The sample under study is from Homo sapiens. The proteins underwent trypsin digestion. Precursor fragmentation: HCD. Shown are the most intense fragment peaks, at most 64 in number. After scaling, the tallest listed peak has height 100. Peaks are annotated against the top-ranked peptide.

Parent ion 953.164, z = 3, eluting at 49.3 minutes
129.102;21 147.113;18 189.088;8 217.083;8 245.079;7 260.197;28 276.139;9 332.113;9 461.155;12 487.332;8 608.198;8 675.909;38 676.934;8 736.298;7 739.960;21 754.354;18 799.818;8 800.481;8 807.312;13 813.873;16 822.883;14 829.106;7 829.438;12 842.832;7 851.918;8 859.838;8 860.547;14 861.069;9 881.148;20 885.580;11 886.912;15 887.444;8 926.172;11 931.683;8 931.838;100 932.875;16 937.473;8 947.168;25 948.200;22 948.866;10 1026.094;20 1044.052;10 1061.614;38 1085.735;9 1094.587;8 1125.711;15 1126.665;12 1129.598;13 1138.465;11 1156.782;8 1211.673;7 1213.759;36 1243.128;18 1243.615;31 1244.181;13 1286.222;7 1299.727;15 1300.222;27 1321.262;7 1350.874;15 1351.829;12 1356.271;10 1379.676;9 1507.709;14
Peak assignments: 931.838 -> prec-64^3, 675.909 -> y14^2, 1061.614 -> y21^2, 1213.759 -> y13, 260.197 -> y2, 947.168 -> prec-18^3, 739.960 -> y15^2, 129.102 -> y1-18, 881.148 -> y25^3, 1026.094 -> y20^2, 1243.128 -> b24^2, 754.354 -> b13^2, 147.113 -> y1, 813.873 -> b14-18^2, 886.912 -> b16^2, 860.547 -> y17^2, 822.883 -> b14^2, 1507.709 -> b13, 807.312 -> b7, 461.155 -> b4, 885.580 -> y9, 276.139 -> internal-M[+15.9949]K, 332.113 -> b3, 217.083 -> b2, 189.088 -> a2, 608.198 -> b5, 487.332 -> y5, 245.079 -> internal-ED
Ranked matches: {"SEDEM[+15.9949]KASEDLKKHGATVLTALGGILK": "very strong"}
Elemental formula: C122H209N33O43S
Backbone bonds with an ion: 16 of 26
Taxon: Homo sapiens
Neutral mass: 2856.470 Da